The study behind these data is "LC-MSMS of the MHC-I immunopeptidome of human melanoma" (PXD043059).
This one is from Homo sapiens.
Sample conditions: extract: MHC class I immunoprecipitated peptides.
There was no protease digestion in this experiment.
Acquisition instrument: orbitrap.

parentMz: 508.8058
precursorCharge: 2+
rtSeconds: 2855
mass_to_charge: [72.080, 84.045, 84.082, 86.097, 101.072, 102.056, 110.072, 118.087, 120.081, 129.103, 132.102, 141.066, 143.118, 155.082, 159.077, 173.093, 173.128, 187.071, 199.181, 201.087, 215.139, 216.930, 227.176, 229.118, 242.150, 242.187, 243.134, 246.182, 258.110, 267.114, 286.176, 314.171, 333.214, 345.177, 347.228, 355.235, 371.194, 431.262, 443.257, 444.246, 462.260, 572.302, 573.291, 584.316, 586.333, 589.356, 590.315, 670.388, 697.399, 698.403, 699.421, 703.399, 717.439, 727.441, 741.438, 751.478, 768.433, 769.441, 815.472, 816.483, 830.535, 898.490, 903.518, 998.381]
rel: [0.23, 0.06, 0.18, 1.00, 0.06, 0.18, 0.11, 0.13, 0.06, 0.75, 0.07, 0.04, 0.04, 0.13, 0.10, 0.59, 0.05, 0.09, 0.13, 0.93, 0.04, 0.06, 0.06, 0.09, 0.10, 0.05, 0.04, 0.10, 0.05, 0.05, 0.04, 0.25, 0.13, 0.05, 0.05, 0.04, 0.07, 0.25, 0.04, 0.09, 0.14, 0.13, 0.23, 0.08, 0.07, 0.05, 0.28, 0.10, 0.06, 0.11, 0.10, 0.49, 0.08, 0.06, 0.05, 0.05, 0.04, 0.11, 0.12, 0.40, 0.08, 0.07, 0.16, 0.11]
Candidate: GELKIESKI
Assignment confidence: 95%
Modifications: none
Elemental formula: C45H81N11O15
Monoisotopic mass: 1015.5914 Da
Intensity explained: 22%
Protein: UDP-glucuronic acid decarboxylase 1 (UXS1, Q8NBZ7)
Residues whose order the peaks leave open: G1-E2, I5-E6, S7-K8
Peaks accounted for:
ion	m/z
y1	132.102
y3	347.228
y5	589.356
y6	717.439
y7	830.535
b2	187.071
b6	670.388
b8++	443.257
y2-H2O	242.187
y5-H2O++	286.176
a2	159.077
imm(E-H2O)	84.045
imm(K-NH3)	84.082
imm(L/I)	86.097
imm(E)	102.056